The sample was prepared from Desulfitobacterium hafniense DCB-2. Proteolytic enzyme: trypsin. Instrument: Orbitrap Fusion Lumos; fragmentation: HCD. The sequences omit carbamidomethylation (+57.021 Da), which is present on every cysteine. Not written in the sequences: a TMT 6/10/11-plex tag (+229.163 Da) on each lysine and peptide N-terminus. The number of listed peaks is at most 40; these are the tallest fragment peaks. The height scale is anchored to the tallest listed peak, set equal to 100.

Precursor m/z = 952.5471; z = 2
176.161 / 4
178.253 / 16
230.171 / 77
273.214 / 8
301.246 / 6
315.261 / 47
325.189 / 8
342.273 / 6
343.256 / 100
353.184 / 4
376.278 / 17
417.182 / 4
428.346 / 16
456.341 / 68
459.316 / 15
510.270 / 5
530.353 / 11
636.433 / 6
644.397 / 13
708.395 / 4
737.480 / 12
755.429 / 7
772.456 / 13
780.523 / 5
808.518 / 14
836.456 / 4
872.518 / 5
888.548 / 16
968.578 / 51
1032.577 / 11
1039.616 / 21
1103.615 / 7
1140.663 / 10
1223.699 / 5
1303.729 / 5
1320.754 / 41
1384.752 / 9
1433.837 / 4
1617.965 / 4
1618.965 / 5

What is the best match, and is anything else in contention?
LLPM(+15.99)TAPVQNAM(+15.99)K, 98%

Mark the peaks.
| m/z | ion |
|---|---|
| 343.256 | b1 |
| 230.171 | cleaved tag |
| 456.341 | b2 |
| 968.578 | y7-CH4SO |
| 315.261 | a1 |
| 1039.616 | y8-CH4SO |
| 376.278 | y1 |
| 428.346 | a2 |
| 459.316 | y2-CH4SO |
| 808.518 | b6-CH4SO |
| 772.456 | y5-CH4SO |
| 644.397 | y4-CH4SO |
| 737.480 | b5-CH4SO |
| 1032.577 | y7 |
| 530.353 | y3-CH4SO |
| 1140.663 | y9-CH4SO |
| 1384.752 | y11-CH4SO |
| 325.189 | int PVQ |
| 1103.615 | y8 |
| 636.433 | b4-CH4SO |
| 510.270 | int PVQNA |
| 872.518 | b6 |
| 836.456 | y5 |
| 708.395 | y4 |
| 417.182 | int PM(+15.99)TA |